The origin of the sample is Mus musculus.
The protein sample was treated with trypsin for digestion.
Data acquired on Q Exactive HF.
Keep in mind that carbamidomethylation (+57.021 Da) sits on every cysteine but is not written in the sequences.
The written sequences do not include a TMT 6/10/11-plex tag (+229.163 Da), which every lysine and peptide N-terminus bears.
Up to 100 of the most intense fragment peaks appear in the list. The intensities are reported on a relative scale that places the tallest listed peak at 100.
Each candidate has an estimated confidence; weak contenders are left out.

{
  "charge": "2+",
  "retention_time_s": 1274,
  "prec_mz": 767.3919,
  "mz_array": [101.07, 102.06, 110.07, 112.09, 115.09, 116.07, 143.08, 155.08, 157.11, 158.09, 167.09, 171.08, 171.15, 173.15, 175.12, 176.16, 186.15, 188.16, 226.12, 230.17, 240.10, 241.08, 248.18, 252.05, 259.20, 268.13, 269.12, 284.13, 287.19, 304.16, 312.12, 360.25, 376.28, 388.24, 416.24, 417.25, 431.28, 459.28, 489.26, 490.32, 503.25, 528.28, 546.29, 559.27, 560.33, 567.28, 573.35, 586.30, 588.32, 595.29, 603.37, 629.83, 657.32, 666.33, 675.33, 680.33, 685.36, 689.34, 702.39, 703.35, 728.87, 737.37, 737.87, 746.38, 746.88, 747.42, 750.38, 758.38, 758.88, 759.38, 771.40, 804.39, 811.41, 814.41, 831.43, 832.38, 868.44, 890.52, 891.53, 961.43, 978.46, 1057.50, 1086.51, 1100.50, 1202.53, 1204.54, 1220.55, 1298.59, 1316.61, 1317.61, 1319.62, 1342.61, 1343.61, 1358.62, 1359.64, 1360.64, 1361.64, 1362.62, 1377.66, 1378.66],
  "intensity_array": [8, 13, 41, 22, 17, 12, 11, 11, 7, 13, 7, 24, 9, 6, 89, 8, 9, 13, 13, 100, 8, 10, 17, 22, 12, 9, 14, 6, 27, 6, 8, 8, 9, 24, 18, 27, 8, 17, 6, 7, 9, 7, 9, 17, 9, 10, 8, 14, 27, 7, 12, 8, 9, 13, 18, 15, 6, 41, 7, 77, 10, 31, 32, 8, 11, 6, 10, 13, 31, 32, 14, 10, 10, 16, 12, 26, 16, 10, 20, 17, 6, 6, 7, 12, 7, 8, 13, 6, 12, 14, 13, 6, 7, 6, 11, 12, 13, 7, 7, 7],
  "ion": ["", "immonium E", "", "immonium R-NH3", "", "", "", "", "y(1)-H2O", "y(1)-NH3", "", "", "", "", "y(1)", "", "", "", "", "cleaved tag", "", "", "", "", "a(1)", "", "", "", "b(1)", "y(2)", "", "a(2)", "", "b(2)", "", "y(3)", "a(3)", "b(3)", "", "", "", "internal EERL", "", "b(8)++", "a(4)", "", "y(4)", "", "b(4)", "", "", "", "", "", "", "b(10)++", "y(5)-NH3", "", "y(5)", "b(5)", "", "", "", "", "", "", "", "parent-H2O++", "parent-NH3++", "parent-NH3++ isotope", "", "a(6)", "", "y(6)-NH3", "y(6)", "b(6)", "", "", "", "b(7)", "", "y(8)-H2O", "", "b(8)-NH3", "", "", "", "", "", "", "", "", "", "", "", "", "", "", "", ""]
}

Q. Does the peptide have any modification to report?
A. No, there is none to report.

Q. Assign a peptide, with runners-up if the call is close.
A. GTAEDEERLER
Match confidence: firm

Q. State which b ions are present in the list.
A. b1, b2, b3, b4, b5, b6, b7, b8 and b10.